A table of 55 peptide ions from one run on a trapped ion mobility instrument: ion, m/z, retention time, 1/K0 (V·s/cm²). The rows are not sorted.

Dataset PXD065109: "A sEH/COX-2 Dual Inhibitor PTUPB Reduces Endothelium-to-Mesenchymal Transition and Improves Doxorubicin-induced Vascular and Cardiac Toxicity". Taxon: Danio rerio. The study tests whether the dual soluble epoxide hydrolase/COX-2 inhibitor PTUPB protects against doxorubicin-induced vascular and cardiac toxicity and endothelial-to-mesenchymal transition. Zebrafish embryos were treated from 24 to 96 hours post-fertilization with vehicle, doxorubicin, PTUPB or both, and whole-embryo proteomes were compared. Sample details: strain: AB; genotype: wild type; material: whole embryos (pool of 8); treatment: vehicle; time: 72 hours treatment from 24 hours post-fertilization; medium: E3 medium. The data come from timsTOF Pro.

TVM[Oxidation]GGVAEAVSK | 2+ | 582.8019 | 51.4 min | 0.846
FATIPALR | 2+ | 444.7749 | 67.2 min | 0.762
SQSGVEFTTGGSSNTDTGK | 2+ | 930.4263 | 49.6 min | 1.053
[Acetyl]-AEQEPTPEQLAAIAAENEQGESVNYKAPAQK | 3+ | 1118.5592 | 60.5 min | 1.046
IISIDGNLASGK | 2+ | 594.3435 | 63.7 min | 0.879
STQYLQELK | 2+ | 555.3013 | 58.2 min | 0.860
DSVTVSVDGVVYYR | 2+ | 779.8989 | 62.1 min | 0.997
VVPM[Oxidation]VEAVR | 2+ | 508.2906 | 54.6 min | 0.819
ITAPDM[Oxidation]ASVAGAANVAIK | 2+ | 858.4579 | 56.7 min | 1.075
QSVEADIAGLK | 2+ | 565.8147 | 60.7 min | 0.860
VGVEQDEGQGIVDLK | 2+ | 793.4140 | 59.5 min | 1.001
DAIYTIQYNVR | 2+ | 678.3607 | 61.2 min | 0.938
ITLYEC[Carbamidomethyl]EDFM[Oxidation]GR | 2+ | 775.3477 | 61.9 min | 0.989
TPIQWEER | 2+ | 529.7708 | 60.4 min | 0.820
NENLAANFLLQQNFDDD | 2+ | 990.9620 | 62.2 min | 1.122
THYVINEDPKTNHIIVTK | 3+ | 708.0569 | 69.9 min | 0.888
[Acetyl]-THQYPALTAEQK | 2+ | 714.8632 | 52.5 min | 0.951
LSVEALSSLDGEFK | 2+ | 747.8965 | 67.1 min | 0.982
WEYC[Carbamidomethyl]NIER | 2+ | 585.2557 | 58.6 min | 0.850
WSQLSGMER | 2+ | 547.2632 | 60.6 min | 0.830
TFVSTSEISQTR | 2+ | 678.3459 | 54.6 min | 0.915
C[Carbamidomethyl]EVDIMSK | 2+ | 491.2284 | 53.0 min | 0.821
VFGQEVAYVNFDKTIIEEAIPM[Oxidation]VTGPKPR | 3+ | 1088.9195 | 68.9 min | 1.246
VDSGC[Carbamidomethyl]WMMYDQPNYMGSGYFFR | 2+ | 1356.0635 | 67.3 min | 1.284
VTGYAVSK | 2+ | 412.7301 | 20.8 min | 0.751
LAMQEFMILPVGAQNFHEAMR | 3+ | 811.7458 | 68.3 min | 1.066
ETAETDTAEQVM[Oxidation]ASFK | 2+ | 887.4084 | 52.3 min | 1.047
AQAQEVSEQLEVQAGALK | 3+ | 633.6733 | 57.5 min | 0.863
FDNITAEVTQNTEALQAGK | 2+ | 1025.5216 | 62.3 min | 1.142
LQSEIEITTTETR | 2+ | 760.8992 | 55.2 min | 0.993
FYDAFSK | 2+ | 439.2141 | 64.8 min | 0.786
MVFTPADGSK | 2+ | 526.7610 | 57.9 min | 0.820
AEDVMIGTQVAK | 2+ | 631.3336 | 55.1 min | 0.901
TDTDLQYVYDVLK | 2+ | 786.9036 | 67.2 min | 1.017
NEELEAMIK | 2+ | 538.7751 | 64.1 min | 0.851
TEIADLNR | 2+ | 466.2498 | 52.4 min | 0.782
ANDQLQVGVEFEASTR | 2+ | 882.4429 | 61.3 min | 1.055
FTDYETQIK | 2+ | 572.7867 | 53.1 min | 0.884
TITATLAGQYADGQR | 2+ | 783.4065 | 58.5 min | 1.058
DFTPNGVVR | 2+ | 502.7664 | 53.5 min | 0.780
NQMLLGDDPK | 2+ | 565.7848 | 53.4 min | 0.862
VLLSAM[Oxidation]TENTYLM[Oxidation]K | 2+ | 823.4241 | 63.3 min | 1.064
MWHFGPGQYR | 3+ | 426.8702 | 68.0 min | 0.728
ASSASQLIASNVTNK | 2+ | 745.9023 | 53.2 min | 0.976
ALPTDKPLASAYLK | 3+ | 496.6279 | 67.6 min | 0.777
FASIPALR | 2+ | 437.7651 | 67.2 min | 0.751
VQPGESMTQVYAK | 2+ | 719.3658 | 52.5 min | 0.950
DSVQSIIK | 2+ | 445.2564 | 54.9 min | 0.774
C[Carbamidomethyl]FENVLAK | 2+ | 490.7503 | 64.3 min | 0.827
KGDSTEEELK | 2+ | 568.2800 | 17.1 min | 0.874
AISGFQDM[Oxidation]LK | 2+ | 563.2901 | 60.7 min | 0.864
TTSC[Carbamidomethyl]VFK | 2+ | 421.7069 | 23.0 min | 0.727
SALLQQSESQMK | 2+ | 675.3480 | 53.8 min | 0.937
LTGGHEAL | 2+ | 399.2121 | 59.3 min | 0.735
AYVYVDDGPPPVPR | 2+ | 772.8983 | 62.1 min | 0.991